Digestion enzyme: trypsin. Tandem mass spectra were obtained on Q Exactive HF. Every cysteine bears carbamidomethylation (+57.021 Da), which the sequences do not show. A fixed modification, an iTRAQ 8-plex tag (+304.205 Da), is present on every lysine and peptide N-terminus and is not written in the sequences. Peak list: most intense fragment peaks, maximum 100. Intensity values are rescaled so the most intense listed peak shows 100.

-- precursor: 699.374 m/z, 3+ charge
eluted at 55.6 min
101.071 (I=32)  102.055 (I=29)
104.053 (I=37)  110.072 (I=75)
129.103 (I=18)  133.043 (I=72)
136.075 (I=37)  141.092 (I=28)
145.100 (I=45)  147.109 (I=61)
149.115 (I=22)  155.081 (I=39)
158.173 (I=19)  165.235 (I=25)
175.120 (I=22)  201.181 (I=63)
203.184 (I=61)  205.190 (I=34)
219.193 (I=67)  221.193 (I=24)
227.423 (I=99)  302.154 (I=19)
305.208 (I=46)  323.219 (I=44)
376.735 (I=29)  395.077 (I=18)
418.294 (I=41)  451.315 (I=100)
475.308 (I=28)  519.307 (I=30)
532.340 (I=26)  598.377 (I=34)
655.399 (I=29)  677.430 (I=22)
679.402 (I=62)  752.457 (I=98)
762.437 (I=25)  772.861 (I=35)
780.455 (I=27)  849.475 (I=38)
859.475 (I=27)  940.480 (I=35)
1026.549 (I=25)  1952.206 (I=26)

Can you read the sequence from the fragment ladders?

For precursor m/z 699.374 and charge 3+: neutral mass 2095.100 Da.

y series, C-terminal end first, starting from the mass of water plus a proton (19.018):
y1 451.315: +432.297 = K(+304.21)
y2 598.377: +147.062 = F
y3 655.399: +57.022 = G
y4 752.457: +97.058 = P
From the end of the y ladder to the whole peptide (MH+): 1343.65 = a gap (residues unknown)

The b-ion series, read from the N-terminus, with a start of 1.007 (one proton):
b1 418.294: +417.287 = L/I with the terminal +304.21
b2 475.308: +57.014 = G
b3 532.340: +57.032 = G
b4 679.402: +147.062 = F
b5 780.455: +101.053 = T
b6 940.480: +160.025 = C(+57.02)

Given the precursor mass, the b ion at 940.480 and the y ion at 752.457 break bonds that are 404.18 apart: a gap (residues unknown)

Sequence with mass gaps: LGGFTC[404.18]PGFK. Leu and Ile weigh the same, so both are written L.

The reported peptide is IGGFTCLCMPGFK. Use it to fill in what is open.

404.18 Da is LC[Carbamidomethyl]M, whose residues add up to 404.155.
Peptide mass: 2095.088 Da (calculated).

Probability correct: 0.90
Peak annotations:
| m/z | ion |
|---|---|
| 451.315 | y1 |
| 752.457 | y4 |
| 133.043 | imm(C(cam)) |
| 679.402 | b4 |
| 305.208 | tag ion |
| 418.294 | b1 |
| 104.053 | imm(M) |
| 940.480 | b6 |
| 598.377 | y2 |
| 655.399 | y3 |
| 376.735 | y4++ |
| 475.308 | b2 |
| 780.455 | b5 |
| 532.340 | b3 |
| 762.437 | b5-H2O |